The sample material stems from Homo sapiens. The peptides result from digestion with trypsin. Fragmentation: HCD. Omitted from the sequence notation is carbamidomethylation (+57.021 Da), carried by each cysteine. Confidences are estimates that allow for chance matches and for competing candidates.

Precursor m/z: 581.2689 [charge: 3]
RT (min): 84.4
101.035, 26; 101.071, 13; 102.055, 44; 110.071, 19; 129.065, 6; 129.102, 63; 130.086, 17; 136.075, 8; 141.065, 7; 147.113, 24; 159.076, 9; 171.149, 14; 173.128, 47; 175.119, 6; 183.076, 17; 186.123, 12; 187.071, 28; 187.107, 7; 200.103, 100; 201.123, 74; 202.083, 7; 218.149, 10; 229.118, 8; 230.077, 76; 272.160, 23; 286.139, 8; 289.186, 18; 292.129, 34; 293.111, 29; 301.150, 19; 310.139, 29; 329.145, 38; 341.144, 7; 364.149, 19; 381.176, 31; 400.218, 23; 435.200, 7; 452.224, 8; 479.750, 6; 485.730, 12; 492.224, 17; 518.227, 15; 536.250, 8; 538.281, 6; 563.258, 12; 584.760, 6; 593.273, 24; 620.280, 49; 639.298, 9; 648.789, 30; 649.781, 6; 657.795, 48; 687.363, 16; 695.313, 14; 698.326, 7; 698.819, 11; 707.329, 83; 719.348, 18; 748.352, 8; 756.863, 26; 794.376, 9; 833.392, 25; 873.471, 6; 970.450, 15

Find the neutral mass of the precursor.
Taking the proton mass 1.00728 off the m/z and then multiplying by 3 gives 1740.785 Da.

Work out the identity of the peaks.
147.113 = y(1) +K, 218.149 = y(2) +A, 435.200 = y(4) +GC, 492.224 = y(5) +G, 563.258 = y(6) +A, 620.280 = y(7) +G, 719.348 = y(8) +V, 833.392 = y(9) +N, 970.450 = y(10) +H, 485.730 = y(10) 2+, 536.250 = y(11) 2+ +T, 593.273 = y(12) 2+ +N, 657.795 = y(13) 2+ +E, 707.329 = y(14) 2+ +V, 756.863 = y(15) 2+ +V, 101.035 = b(1) +[Carbamyl]-G, 230.077 = b(2) +E, 329.145 = b(3) +V, 129.102 = y(1)-H2O, 130.086 = y(1)-NH3, 201.123 = y(2)-NH3, 584.760 = y(12)-NH3 2+, 648.789 = y(13)-H2O 2+, 698.326 = y(14)-H2O 2+, 698.819 = y(14)-NH3 2+, 748.352 = y(15)-NH3 2+, 202.083 = a(2), 301.150 = a(3), 101.071 = internal GA-CO, 129.065 = internal GA, 229.118 = internal EV, 452.224 = internal THNV, 102.055 = immonium E, 110.071 = immonium H

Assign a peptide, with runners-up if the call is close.
[Carbamyl]-GEVVENTHNVGAGGCAK (confidence 0.99)

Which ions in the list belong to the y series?
y1, y2, y4, y5, y6, y7, y8, y9, y10, y11, y12, y13, y14 and y15.

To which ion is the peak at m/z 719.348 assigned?
m/z 719.348 is labelled y(8), which refers to the last 8 residues (VGAGGCAK), charge 1+.

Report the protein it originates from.
Gastrokine-2 (GKN2, Q86XP6), residues 151 to 167.

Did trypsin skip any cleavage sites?
None.